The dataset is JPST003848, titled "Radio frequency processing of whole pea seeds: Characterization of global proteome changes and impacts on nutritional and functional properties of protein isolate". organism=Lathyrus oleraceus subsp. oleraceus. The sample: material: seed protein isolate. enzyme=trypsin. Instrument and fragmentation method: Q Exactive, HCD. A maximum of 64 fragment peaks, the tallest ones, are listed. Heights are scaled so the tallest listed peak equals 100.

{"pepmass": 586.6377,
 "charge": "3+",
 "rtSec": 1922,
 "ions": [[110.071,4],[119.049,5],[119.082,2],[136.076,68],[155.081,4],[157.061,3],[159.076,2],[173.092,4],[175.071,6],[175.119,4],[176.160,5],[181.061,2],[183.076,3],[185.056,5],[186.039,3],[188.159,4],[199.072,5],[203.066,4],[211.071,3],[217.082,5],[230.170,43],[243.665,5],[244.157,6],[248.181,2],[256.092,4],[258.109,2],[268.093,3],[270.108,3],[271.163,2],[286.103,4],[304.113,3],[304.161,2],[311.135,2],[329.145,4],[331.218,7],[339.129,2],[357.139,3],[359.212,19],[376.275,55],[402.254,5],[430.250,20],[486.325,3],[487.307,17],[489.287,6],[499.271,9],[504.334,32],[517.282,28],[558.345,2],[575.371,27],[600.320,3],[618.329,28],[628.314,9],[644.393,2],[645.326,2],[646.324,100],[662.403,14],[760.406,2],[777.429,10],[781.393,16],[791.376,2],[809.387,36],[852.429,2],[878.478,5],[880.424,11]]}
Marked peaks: 376.275 (y1 +K[+229.1629]) | 504.334 (y2 +Q) | 575.371 (y3 +A) | 662.403 (y4 +S) | 777.429 (y5 +D) | 878.478 (y6 +T) | 359.212 (b1 +[+229.1629]-E) | 430.250 (b2 +A) | 517.282 (b3 +S) | 646.324 (b4 +E) | 809.387 (b5 +Y) | 880.424 (b6 +A) | 486.325 (y2-H2O) | 487.307 (y2-NH3) | 244.157 (y2-NH3²⁺) | 558.345 (y3-NH3) | 644.393 (y4-H2O) | 760.406 (y5-NH3) | 499.271 (b3-H2O) | 628.314 (b4-H2O) | 791.376 (b5-H2O) | 331.218 (a1) | 402.254 (a2) | 489.287 (a3) | 618.329 (a4) | 781.393 (a5) | 852.429 (a6) | 155.081 (int. AT-H2O) | 159.076 (int. AS) | 173.092 (int. AT) | 175.071 (int. DS-CO) | 185.056 (int. DS-H2O) | 199.072 (int. SE-H2O) | 203.066 (int. DS) | 217.082 (int. SE) | 286.103 (int. TDS-H2O) | 304.113 (int. TDS) | 136.076 (immonium Y) | 230.170 (cleaved tag)
Interpretation: [+229.1629]-EASEYATDSAQK[+229.1629] - confident
Calculated monoisotopic mass: 1756.8885 Da
Error: +1.6 ppm
Bonds covered: 11 of 11
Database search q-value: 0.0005
Source protein: Uncharacterized protein (KIW84_040763, A0A9D5AKI1)